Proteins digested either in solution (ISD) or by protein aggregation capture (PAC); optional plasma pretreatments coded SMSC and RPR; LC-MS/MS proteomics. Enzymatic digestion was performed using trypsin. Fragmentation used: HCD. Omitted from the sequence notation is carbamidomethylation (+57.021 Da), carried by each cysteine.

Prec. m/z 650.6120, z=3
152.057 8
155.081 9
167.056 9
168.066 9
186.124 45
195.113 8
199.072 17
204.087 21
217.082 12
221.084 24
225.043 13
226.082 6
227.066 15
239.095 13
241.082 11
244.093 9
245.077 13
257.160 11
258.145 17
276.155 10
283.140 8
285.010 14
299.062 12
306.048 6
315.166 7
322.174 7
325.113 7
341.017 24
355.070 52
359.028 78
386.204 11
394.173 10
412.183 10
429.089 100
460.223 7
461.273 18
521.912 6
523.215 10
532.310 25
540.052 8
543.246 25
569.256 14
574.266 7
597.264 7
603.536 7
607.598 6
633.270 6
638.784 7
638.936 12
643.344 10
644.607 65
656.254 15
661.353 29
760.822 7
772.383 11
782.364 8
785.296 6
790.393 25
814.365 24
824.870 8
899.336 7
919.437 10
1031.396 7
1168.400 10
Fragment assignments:
a2	217.08
internal-EGG-18	226.08
b2-18	227.07
internal-EGG	244.09
b2	245.08
internal-AGK	257.16
y2-18	258.15
y2	276.16
internal-GKE	315.17
y6-18^2+	322.17
internal-EAGK	386.20
b4-18	412.18
y8^2+	460.22
y4	461.27
y5	532.31
y16^3+	569.26
y11^2+	574.27
y17^3+	607.60
y12^2+	638.78
y6-18	643.34
p-18^3+	644.61
b6-18	656.25
y6	661.35
y14^2+	760.82
y7-18	772.38
b7-18	785.30
y7	790.39
y15^2+	824.87
b9-18	899.34
y8	919.44
b10	1031.40
Putative peptide: EDGKEDEGGNEEEAGKEK - confident, 99%
Elemental formula: C76H120N22O38
Monoisotopic mass: 1948.8134 Da
Error: +0.4 ppm
Intensity explained: 40%
Bond coverage: 12 of 17
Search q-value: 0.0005